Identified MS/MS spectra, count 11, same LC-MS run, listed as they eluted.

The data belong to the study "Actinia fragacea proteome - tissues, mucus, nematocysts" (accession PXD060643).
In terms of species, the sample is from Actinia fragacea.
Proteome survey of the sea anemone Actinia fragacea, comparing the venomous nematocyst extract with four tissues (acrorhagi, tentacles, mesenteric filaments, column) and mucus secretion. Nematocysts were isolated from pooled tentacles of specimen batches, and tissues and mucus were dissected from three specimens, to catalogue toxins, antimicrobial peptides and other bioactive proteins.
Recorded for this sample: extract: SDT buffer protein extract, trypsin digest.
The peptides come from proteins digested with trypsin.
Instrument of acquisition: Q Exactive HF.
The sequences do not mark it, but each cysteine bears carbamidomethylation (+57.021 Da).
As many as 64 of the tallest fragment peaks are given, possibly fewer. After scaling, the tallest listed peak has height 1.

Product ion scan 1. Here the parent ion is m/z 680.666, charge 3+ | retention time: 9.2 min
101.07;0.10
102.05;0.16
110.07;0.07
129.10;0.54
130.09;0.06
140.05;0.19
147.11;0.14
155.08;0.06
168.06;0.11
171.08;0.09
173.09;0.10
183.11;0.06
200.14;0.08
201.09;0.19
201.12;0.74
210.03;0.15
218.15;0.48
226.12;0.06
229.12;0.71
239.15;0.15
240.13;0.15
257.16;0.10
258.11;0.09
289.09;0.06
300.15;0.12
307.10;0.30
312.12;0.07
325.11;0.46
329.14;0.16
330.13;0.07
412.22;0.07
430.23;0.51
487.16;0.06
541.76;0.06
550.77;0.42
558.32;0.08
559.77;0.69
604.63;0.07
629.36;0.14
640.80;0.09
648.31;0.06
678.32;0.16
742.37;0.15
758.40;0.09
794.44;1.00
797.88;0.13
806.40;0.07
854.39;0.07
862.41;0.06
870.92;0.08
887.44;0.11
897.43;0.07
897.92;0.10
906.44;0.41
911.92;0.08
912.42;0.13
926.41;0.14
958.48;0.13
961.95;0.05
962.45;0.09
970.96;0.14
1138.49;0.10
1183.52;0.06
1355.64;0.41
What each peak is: y1 +K at 147.11; y2 +A at 218.15; y4 +PD at 430.23; y5 +K at 558.32; y6 +A at 629.36; y7 +E at 758.40; y8 +E at 887.44; y9 +A at 958.48; y13 at 1355.64; y13(2+) at 678.32; y14(2+) +K at 742.37; y15(2+) +Q at 806.40; y16(2+) +E at 870.92; y17(2+) +A at 906.44; y17(3+) at 604.63; y18(2+) +E at 970.96; b2 +VE at 229.12; b3 +A at 300.15; b10(2+) at 541.76; b17(2+) at 911.92; y1-H2O at 129.10; y1-NH3 at 130.09; y2-H2O at 200.14; y4-H2O at 412.22; y15-NH3(2+) at 797.88; y17-H2O(2+) at 897.43; y17-NH3(2+) at 897.92; y18-H2O(2+) at 961.95; y18-NH3(2+) at 962.45; a2 at 201.12; internal EA-CO at 173.09; internal EA at 201.09; internal QK at 257.16; internal EQ at 258.11; internal EAE-H2O at 312.12; internal AEQ at 329.14; internal EAE at 330.13; Q immonium at 101.07; E immonium at 102.05; b17(2+) 13C at 912.42
Best hit: VEAEQKPNGEAEEAKPDAK, 99%
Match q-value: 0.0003; From protein: Synaptic vesicle membrane protein VAT-1 homolog (LOC116295166, A0A6P8I1L8); Neutral mass: 2038.976 Da

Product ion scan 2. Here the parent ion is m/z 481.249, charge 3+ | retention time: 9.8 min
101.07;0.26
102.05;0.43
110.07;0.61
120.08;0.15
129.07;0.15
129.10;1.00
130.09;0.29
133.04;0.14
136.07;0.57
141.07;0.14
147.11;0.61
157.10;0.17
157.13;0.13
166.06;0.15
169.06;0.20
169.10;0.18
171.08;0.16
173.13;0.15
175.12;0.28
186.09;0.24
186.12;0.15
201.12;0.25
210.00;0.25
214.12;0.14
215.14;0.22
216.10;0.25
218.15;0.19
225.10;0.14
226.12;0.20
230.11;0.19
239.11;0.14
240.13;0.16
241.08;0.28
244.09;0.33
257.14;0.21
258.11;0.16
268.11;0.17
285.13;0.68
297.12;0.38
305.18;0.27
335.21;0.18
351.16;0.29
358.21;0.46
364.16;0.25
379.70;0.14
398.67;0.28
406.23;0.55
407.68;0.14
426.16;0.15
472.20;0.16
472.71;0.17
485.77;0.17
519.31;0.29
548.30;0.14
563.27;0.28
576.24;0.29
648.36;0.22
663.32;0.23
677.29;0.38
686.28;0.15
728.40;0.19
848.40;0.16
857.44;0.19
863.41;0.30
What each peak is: y1 +K at 147.11; y3 +PN at 358.21; y6 +QNK at 728.40; y7 +E at 857.44; y8(2+) +L at 485.77; b2 +VN at 214.12; b4 +EE at 472.20; y1-H2O at 129.10; y1-NH3 at 130.09; y11-NH3(2+) at 663.32; a2 at 186.12; Q immonium at 101.07; E immonium at 102.05
Best hit: VNEELEQNKPNK, 99%
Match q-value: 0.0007; From protein: Nesprin-1-like (LOC116308019, A0A6P8J3K3); Neutral mass: 1440.725 Da

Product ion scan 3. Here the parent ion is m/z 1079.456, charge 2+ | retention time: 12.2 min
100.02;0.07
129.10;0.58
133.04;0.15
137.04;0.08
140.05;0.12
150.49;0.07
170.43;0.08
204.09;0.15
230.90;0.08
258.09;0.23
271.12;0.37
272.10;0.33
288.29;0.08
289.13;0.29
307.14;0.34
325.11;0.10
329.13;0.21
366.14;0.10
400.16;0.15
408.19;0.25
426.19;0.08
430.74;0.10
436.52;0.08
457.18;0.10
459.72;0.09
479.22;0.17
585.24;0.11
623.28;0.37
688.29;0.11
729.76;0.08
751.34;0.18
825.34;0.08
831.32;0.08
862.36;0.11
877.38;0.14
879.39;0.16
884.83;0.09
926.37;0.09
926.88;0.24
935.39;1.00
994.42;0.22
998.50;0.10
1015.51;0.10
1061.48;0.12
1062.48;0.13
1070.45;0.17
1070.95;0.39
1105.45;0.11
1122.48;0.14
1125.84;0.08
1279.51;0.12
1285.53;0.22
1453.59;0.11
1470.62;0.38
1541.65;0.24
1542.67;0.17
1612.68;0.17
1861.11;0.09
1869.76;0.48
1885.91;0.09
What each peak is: y2 +CK at 307.14; y3 +T at 408.19; y4 +A at 479.22; y6 +GS at 623.28; y7 +Q at 751.34; y8 +Q at 879.39; y9 +D at 994.42; y10 +Q at 1122.48; y11 +Y at 1285.53; y13 +GQ at 1470.62; y14 +A at 1541.65; y15 +A at 1612.68; y17 +PC at 1869.76; y17(2+) at 935.39; b2 +CK at 289.13; b6 at 688.29; b11 at 1279.51; y1-H2O at 129.10; y8-NH3 at 862.36; y10-NH3 at 1105.45; y13-NH3 at 1453.59; y17-NH3(2+) at 926.88; b2-H2O at 271.12; b2-NH3 at 272.10; a1 at 133.04; p-H2O(2+) at 1070.45; internal PC at 258.09; internal PCA at 329.13; internal PCAA at 400.16; internal PCAAG at 457.18; p-H2O(2+) 13C at 1070.95
Best hit: CKPCAAGQYQDQQGSATCK, 98%
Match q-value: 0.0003; From protein: Sushi, von Willebrand factor type A, EGF and pentraxin domain-containing protein 1-like (LOC116304347, A0A6P8IUS3); Neutral mass: 2156.897 Da

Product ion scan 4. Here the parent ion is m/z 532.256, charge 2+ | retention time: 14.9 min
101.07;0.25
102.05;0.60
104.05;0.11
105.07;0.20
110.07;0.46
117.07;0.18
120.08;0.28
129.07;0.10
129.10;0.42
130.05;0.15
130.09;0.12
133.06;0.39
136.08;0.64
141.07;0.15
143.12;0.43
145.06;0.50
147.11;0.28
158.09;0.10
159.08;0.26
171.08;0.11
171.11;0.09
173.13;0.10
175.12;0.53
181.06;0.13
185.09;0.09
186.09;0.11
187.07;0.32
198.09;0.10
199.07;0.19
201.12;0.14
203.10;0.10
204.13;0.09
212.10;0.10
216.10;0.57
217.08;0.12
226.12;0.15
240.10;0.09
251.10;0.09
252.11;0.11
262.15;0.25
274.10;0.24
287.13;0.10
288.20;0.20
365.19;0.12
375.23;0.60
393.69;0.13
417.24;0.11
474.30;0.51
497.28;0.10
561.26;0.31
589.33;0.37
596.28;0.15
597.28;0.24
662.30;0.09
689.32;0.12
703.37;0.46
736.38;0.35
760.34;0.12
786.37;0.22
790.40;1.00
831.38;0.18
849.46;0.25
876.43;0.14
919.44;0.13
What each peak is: y1 +R at 175.12; y2 +L at 288.20; y3 +S at 375.23; y4 +V at 474.30; y5 +D at 589.33; y6 +N at 703.37; y7 +S at 790.40; y8 +E at 919.44; b2 +SG at 145.06; b3 +E at 274.10; y1-NH3 at 158.09; a2 at 117.07; E immonium at 102.05
Best hit: SGESNDVSLR, 99%
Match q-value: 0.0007; From protein: C-Jun-amino-terminal kinase-interacting protein 4-like (LOC116296064, A0A6P8I4P9); Neutral mass: 1062.497 Da

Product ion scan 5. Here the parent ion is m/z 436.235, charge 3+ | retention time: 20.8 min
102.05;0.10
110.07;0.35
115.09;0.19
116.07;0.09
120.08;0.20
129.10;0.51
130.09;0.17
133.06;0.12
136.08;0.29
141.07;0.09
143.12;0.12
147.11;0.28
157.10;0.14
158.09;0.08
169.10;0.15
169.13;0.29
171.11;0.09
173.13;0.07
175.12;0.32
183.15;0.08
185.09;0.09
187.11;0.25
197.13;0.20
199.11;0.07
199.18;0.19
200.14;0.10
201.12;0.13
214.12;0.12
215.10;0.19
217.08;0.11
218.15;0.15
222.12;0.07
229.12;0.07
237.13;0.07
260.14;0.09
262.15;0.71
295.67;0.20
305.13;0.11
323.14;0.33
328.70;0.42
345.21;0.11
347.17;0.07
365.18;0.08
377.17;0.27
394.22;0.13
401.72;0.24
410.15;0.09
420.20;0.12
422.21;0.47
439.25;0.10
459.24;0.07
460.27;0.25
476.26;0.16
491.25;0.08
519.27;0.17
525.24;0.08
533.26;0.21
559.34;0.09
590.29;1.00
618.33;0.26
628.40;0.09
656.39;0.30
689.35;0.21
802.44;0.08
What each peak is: y1 +R at 175.12; y2 +S at 262.15; y3 +D at 377.17; y5 +GV at 533.26; y6 +G at 590.29; y7 +V at 689.35; b3 +GQH at 323.14; b4 +V at 422.21; b5 +P at 519.27; b5(2+) at 260.14; b6 +V at 618.33; b3-H2O at 305.13; a2 at 158.09; a4 at 394.22; internal VGG at 214.12; H immonium at 110.07
Best hit: GQHVPVVGGVDSR, 99%
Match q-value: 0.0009; From protein: Scaffold attachment factor B1-like isoform X1 (LOC116296390, A0A6P8I6C1); Neutral mass: 1305.683 Da

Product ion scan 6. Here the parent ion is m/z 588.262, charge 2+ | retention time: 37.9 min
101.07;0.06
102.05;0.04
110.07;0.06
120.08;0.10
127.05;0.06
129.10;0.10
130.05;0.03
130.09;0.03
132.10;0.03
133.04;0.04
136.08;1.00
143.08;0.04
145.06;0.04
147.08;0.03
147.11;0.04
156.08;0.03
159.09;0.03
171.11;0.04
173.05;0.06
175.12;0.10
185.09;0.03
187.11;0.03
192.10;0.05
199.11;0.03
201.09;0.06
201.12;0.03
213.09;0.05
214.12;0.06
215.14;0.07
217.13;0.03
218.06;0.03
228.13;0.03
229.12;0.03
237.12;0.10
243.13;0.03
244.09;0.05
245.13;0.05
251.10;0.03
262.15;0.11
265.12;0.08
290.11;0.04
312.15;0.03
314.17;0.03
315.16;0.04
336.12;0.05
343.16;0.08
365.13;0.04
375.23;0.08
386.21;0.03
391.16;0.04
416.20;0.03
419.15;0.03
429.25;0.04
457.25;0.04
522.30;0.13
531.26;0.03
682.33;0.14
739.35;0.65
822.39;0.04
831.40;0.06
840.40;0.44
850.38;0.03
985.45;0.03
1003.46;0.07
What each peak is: y1 +R at 175.12; y2 +S at 262.15; y3 +L at 375.23; y4 +F at 522.30; y5 +C at 682.33; y6 +G at 739.35; y7 +T at 840.40; y8 +Y at 1003.46; b2 +GD at 173.05; b3 +Y at 336.12; y2-NH3 at 245.13; y7-H2O at 822.39; y8-H2O at 985.45; b4-H2O at 419.15; a2 at 145.06; internal LS at 201.12; internal GC at 218.06; internal YT-CO at 237.12; internal YT at 265.12; internal GCF at 365.13; F immonium at 120.08; C(cam) immonium at 133.04; Y immonium at 136.08
Best hit: GDYTGCFLSR, 99%
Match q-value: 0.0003; From protein: Uncharacterized protein LOC116288555 isoform X2 (LOC116288555, A0A6P8HF24); Neutral mass: 1174.509 Da

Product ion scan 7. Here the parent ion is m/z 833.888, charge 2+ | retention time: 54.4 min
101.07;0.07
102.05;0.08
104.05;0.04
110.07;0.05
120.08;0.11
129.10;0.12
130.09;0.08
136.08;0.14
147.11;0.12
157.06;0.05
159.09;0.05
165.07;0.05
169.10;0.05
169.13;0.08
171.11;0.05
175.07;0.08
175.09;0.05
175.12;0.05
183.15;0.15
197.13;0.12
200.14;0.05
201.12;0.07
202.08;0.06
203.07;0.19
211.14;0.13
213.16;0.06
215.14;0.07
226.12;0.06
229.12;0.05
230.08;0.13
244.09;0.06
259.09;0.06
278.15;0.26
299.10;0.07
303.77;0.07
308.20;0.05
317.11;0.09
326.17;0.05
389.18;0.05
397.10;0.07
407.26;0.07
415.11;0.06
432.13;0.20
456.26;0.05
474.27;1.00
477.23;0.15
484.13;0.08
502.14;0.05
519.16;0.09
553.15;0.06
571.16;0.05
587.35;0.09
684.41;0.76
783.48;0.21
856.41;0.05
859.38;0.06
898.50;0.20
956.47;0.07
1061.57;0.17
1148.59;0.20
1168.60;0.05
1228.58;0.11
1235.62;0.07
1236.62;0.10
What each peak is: y1 +K at 147.11; y2 +M at 278.15; y4 +PV at 474.27; y5 +L at 587.35; y6 +P at 684.41; y7 +V at 783.48; y8 +D at 898.50; y9 +Y at 1061.57; y10 +S at 1148.59; y11 +S at 1235.62; b2 +SD at 203.07; b3 +N at 317.11; b4 +D at 432.13; b5 +S at 519.16; y1-H2O at 129.10; y1-NH3 at 130.09; y4-H2O at 456.26; b3-H2O at 299.10; b4-NH3 at 415.11; b5-NH3 at 502.14; a2 at 175.07; internal VP-CO at 169.13; internal PL-CO at 183.15; internal VP at 197.13; internal DN-CO at 202.08; internal PL at 211.14; internal DN at 230.08; internal PLP at 308.20; internal VPLP at 407.26; M immonium at 104.05; Y immonium at 136.08; y11 13C at 1236.62
Best hit: SDNDSSYDVPLPVMK, 99%
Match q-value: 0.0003; From protein: E3 ubiquitin-protein ligase CBL (LOC116301578, A0A6P8IIG0); Neutral mass: 1665.761 Da

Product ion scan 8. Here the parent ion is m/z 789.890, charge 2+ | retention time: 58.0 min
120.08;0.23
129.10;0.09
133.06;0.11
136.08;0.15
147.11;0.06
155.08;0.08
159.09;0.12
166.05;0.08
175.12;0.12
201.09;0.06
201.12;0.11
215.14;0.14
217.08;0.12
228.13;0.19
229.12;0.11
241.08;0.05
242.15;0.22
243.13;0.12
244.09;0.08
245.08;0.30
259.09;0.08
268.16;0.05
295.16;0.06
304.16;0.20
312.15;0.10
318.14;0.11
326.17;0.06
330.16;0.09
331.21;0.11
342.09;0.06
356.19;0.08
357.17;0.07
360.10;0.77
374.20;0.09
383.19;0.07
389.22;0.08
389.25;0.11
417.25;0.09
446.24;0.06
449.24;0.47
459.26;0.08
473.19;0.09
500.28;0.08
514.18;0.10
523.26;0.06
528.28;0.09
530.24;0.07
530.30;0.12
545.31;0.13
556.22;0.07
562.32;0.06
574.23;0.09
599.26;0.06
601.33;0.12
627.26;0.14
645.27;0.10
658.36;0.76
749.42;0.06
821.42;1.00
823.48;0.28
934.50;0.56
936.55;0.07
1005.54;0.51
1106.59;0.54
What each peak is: y1 +R at 175.12; y3 +GV at 331.21; y4 +Q at 459.26; y5 +A at 530.30; y6 +A at 601.33; y7 +G at 658.36; y8 +Y at 821.42; y9 +L at 934.50; y10 +A at 1005.54; y11 +T at 1106.59; b2 +DE at 245.08; b3 +D at 360.10; b4 +L at 473.19; b5 +T at 574.23; b6 +A at 645.27; b3-H2O at 342.09; b5-H2O at 556.22; b6-H2O at 627.26; a2 at 217.08; internal DL-CO at 201.12; internal LT at 215.14; internal DL at 229.12; internal DLT-H2O at 312.15; internal DLT at 330.16; internal AQGV at 356.19; internal TALY at 449.24; Y immonium at 136.08
Best hit: DEDLTALYGAAQGVR, 99%
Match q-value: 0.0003; From protein: Talin-2-like (LOC116304195, A0A6P8IU60); Neutral mass: 1577.765 Da

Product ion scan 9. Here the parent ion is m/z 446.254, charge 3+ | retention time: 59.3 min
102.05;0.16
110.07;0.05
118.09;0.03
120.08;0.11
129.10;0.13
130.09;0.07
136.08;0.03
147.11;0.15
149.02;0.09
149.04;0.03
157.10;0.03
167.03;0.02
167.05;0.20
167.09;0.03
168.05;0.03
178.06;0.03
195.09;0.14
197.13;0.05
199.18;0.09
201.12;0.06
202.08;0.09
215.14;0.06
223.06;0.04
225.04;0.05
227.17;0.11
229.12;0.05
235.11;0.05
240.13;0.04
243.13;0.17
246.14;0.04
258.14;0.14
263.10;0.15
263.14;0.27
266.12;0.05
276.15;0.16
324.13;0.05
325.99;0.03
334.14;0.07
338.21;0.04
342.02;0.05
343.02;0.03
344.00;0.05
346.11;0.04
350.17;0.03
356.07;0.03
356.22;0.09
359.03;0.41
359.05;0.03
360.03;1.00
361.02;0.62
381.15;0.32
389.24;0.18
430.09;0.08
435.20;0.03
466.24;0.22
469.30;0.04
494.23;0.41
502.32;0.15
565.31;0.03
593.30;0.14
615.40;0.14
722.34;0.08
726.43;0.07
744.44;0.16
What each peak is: y1 +K at 147.11; y2 +E at 276.15; y3 +L at 389.24; y4 +L at 502.32; y5 +L at 615.40; y6 +E at 744.44; b2 +GH at 195.09; b3 +A at 266.12; b4 +D at 381.15; b5 +I at 494.23; b6 +V at 593.30; b7 +E at 722.34; y1-H2O at 129.10; y1-NH3 at 130.09; y2-H2O at 258.14; y6-H2O at 726.43; a2 at 167.09; a5 at 466.24; a6 at 565.31; internal HAD at 324.13; internal ELL-H2O at 338.21; internal ELL at 356.22; internal ELLL at 469.30; E immonium at 102.05; H immonium at 110.07
Best hit: GHADIVELLLEK, 99%
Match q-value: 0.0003; From protein: Osteoclast-stimulating factor 1 (LOC116295876, A0A6P8I444); Neutral mass: 1335.740 Da

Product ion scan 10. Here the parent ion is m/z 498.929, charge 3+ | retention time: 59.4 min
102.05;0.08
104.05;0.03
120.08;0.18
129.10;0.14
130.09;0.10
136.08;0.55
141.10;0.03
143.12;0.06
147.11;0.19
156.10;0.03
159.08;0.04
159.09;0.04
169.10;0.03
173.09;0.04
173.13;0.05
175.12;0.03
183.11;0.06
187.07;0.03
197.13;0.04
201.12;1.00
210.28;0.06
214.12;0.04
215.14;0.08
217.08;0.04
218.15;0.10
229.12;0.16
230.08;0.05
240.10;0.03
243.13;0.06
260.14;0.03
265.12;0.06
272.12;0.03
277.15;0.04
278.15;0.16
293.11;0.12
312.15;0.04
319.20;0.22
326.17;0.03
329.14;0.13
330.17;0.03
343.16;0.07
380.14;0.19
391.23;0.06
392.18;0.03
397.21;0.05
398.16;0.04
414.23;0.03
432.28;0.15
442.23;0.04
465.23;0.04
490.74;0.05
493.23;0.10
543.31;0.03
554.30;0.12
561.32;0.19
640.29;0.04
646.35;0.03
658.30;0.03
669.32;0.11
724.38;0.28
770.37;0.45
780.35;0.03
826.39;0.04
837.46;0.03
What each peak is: y1 +K at 147.11; y2 +A at 218.15; y3 +T at 319.20; y4 +I at 432.28; y5 +E at 561.32; y6 +Y at 724.38; y7 +L at 837.46; b2 +VN at 214.12; b3 +D at 329.14; b4 +L at 442.23; b6 +ES at 658.30; y1-H2O at 129.10; y1-NH3 at 130.09; y2-NH3 at 201.12; y5-H2O at 543.31; b6-H2O at 640.29; a4 at 414.23; internal TA at 173.09; internal IT-H2O at 197.13; internal IT at 215.14; internal ES at 217.08; internal DL at 229.12; internal ND at 230.08; internal LE at 243.13; internal YE-CO at 265.12; internal LY at 277.15; internal YE at 293.11; internal LES-H2O at 312.15; internal LES at 330.17; internal NDL at 343.16; internal ESLY at 493.23; E immonium at 102.05; Y immonium at 136.08
Best hit: VNDLESLYEITAK, 99%
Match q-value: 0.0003; From protein: Major antigen-like (LOC116302485, A0A6P8ILG1); Neutral mass: 1493.765 Da

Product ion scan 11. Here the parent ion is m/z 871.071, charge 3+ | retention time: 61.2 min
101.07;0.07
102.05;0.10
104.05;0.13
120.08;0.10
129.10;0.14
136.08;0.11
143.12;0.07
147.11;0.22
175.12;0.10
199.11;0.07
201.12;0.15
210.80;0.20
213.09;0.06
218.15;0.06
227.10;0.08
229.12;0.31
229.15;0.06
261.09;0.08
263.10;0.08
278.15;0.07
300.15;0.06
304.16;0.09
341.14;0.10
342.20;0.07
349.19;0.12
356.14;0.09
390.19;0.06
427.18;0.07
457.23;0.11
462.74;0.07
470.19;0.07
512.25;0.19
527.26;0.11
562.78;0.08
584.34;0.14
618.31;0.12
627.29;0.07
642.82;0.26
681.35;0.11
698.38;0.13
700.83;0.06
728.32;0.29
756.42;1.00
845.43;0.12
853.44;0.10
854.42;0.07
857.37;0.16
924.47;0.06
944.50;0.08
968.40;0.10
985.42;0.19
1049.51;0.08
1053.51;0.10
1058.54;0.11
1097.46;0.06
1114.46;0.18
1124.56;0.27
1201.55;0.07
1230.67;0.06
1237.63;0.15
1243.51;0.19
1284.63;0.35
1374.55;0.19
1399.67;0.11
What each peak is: y1 +K at 147.11; y2 +M at 278.15; y3 +A at 349.19; y4 +Y at 512.25; y6 +SE at 728.32; y7 +E at 857.37; y8 +Q at 985.42; y9 +E at 1114.46; y10 +E at 1243.51; y11 +M at 1374.55; b5 at 584.34; b6 +N at 698.38; b8 +PE at 924.47; b8(2+) at 462.74; b9 +E at 1053.51; b9(2+) at 527.26; b10 +A at 1124.56; b10(2+) at 562.78; b11 +L at 1237.63; y1-H2O at 129.10; y8-NH3 at 968.40; b2-NH3 at 227.10; b6-NH3 at 681.35; internal ME at 261.09; internal NPE at 341.14; internal PEE at 356.14; internal PEEA at 427.18; internal NPEE at 470.19; Q immonium at 101.07; E immonium at 102.05; M immonium at 104.05; Y immonium at 136.08
Best hit: DKLNINPEEALMEEQESEYAMK, 99%
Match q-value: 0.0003; From protein: Cell division cycle 5-related protein (LOC116286309, A0A6P8H7D8); Neutral mass: 2610.191 Da